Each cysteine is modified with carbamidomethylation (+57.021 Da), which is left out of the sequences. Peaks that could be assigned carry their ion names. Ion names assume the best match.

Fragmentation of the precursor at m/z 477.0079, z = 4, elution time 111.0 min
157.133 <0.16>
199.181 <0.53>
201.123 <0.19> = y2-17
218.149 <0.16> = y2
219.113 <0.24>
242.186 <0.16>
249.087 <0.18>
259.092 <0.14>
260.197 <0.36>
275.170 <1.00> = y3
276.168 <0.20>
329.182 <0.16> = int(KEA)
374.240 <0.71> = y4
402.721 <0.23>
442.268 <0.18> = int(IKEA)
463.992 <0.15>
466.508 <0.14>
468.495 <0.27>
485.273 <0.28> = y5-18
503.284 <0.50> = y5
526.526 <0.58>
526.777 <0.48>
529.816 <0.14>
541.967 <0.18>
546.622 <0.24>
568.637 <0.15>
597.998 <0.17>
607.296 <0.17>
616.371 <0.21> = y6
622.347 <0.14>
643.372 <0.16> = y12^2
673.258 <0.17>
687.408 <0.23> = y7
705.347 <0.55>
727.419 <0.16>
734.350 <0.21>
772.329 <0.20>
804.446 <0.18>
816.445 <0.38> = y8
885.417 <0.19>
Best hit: NPAHAEEVIKEALEVGAK
Estimated confidence: 0.90
PTMs: none; Chemical formula: C83H137N23O28; Error: +1.1 ppm; Bond coverage: 8 of 17; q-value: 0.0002; Source protein: CoA-binding domain-containing protein (aq_1869, O67717); Protein's organism: Aquifex aeolicus; Measured neutral mass: 1904.002 Da; Residues whose order the peaks leave open: N1-E6, E7-K10, A17-K18

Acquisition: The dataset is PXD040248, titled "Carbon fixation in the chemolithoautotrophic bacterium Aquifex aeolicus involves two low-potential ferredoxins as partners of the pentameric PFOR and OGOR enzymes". In terms of species, the sample is from Aquifex aeolicus. Sample details: strain: VF5; material: cells; medium: SME mineral medium with H2/CO2 and thiosulfate; time: late exponential phase; extract: soluble fraction. The sample was digested using trypsin. For these measurements the instrument was Q Exactive and fragmentation was done by HCD.